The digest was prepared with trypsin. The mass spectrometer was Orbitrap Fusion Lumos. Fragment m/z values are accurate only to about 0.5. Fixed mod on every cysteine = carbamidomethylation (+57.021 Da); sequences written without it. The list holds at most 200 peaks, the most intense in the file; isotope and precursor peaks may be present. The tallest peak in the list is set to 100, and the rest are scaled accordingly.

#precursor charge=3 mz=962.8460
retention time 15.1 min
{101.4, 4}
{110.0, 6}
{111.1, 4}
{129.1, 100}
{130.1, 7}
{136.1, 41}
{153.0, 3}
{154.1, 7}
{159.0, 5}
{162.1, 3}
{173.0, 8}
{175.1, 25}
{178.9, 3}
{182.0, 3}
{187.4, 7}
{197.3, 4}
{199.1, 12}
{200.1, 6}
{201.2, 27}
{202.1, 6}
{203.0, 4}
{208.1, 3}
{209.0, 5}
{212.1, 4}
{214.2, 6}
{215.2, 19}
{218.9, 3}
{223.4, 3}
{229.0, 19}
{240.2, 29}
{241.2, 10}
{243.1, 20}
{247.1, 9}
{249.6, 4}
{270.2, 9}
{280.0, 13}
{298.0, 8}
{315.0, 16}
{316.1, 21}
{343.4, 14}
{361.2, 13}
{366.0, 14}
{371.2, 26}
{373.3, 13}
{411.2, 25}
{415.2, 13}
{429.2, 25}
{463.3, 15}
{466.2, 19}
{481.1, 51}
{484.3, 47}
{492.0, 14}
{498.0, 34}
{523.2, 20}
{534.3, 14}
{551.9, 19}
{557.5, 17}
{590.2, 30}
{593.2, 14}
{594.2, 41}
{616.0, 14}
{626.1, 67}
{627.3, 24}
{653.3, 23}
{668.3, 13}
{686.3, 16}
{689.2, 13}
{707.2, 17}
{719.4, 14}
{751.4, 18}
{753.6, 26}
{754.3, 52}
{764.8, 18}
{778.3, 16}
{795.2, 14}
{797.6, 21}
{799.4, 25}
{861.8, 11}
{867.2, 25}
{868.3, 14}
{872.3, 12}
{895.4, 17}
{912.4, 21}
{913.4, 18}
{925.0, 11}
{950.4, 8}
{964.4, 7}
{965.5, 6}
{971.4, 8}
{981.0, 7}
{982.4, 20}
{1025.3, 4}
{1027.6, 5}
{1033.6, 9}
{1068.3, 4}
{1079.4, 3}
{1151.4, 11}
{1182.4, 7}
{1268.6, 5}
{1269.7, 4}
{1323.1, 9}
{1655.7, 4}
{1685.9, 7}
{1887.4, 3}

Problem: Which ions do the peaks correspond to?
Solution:
m/z 626.1: y5
m/z 754.3: y6
m/z 484.3: b4
m/z 136.1: immonium Y
m/z 753.6: b13(2+)
m/z 371.2: b3
m/z 175.1: y1
m/z 799.4: b7
m/z 627.3: y5 isotope
m/z 912.4: b8
m/z 243.1: b2
m/z 982.4: b9-17
m/z 215.2: a2
m/z 466.2: b4-18
m/z 895.4: b8-17
m/z 686.3: b6
m/z 361.2: y3
m/z 668.3: b6-18
m/z 1323.1: y23(2+)
m/z 110.0: immonium H
m/z 1268.6: y11
m/z 1269.7: y11 isotope
m/z 249.6: y4(2+)

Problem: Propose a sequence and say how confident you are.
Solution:
1. LEKLDSLLSDYDILSLSNIQQHSVR (99%)

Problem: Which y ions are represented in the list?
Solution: y1, y3, y4, y5, y6, y11 and y23.

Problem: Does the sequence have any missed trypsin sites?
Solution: 1 (after K3).

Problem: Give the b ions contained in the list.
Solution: b2, b3, b4, b6, b7, b8 and b13.